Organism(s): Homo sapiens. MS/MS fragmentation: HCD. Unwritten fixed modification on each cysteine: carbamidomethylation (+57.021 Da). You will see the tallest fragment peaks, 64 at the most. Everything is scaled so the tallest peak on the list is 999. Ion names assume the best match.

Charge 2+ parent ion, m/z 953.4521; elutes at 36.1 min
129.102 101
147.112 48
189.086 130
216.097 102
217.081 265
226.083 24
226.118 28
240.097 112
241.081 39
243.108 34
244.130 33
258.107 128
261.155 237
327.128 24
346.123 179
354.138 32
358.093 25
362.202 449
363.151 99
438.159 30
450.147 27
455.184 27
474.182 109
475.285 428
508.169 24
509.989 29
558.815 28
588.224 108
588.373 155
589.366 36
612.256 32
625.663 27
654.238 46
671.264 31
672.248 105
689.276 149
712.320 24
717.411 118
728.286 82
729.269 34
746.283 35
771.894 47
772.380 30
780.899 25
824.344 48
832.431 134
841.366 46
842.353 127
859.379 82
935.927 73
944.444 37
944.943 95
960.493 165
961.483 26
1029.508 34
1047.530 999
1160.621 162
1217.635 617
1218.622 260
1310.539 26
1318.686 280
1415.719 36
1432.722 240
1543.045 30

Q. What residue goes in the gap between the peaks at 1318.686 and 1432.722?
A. A residue mass of 114.043, that of asparagine (N), matches the observed gap of 114.036.

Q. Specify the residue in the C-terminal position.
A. Lysine [K].

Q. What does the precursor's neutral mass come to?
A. Applying (m/z − 1.00728) × 2 yields 1904.890 Da.

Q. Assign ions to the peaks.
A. 129.10 [y1-H2O], 147.11 [y1], 189.09 [a2], 216.10 [NT internal], 217.08 [b2], 240.10 [EQ-H2O internal], 243.11 [QN internal], 244.13 [y2-NH3], 258.11 [EQ internal], 261.16 [y2], 346.12 [b3], 362.20 [y3], 474.18 [b4], 475.29 [y4], 588.22 [b5], 588.37 [y5], 671.26 [b6-H2O], 672.25 [b6-NH3], 689.28 [b6], 717.41 [y6], 728.29 [b7-H2O], 729.27 [b7-NH3], 771.89 [y14-H2O++], 772.38 [y14-NH3++], 780.90 [y14++], 832.43 [y7], 841.37 [b8-H2O], 842.35 [b8-NH3], 859.38 [b8], 944.44 [precursor-H2O++], 944.94 [precursor-NH3++], 960.49 [y8], 1029.51 [y9-H2O], 1047.53 [y9], 1160.62 [y10], 1217.64 [y11], 1318.69 [y12], 1432.72 [y13]

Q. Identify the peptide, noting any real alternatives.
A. SEEQNTGISQDEILTNK, 99%

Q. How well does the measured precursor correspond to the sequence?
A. The theoretical value, m/z 953.4554, yields a relative error of -3.5 ppm.

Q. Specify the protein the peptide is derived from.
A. POTE ankyrin domain family member B2 (POTEB2, H3BUK9), residues 444 to 460; the same sequence is also encoded elsewhere (other genes: 4).

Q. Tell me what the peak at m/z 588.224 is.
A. The m/z 588.224 peak is b5, meaning the first 5 residues (SEEQN), charge 1+.